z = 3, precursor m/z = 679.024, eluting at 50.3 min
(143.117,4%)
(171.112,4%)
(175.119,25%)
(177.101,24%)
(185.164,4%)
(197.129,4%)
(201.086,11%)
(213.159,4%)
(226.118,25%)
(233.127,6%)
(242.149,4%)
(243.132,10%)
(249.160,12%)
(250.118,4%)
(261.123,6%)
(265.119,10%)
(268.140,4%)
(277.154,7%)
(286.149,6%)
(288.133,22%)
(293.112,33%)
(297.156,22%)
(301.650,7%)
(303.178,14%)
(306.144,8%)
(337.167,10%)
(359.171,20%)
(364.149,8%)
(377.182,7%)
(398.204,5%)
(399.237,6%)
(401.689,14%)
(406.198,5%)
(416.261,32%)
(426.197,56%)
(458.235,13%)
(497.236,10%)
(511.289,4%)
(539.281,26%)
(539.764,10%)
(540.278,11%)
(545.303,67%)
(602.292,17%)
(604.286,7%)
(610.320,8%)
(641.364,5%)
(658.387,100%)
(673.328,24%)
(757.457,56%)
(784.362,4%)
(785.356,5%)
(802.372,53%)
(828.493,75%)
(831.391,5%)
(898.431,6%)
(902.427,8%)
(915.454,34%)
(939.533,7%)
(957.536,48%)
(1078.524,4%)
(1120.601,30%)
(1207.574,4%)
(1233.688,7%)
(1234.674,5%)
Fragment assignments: 175.119 y1; 303.178 y2; 416.261 y3; 545.303 y4; 658.387 y5; 757.457 y6; 828.493 y7; 957.536 y8; 1120.601 y9; 1233.688 y10; 306.144 b2; 377.182 b3; 602.292 b5; 673.328 b6; 802.372 b7; 915.454 b8; 1078.524 b9; 286.149 y2-NH3; 399.237 y3-NH3; 641.364 y5-NH3; 939.533 y8-H2O; 288.133 b2-H2O; 359.171 b3-H2O; 784.362 b7-H2O; 898.431 b8-NH3; 177.101 a1; 143.117 internal AV-CO; 171.112 internal AV; 185.164 internal VL-CO; 201.086 internal AE; 213.159 internal VL; 226.118 internal PQ; 242.149 internal IQ; 243.132 internal EL; 249.160 internal LY-CO; 265.119 internal YE-CO; 277.154 internal LY; 293.112 internal YE; 297.156 internal APQ; 364.149 internal YEA; 398.204 internal TAPQ; 406.198 internal ELY; 426.197 internal PQAE; 539.281 internal PQAEL
Likeliest peptide: [Carbamidomethyl]-FTAPQAELYEAVLEIQR
Assignment confidence: 35%
Next best: -

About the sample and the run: Material from Homo sapiens was analysed. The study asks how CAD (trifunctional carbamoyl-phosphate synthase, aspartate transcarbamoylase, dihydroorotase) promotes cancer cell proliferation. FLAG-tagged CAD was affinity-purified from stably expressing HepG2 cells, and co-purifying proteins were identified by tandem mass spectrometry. Sample conditions: strain: HepG2; material: cell lysate; genotype: stable expression of FLAG-tagged CAD; treatment: pull-down with bait FLAG-CAD; extract: anti-FLAG M2 affinity purification, on-bead tryptic digest. Proteins were digested with trypsin. Acquired on Q Exactive with HCD.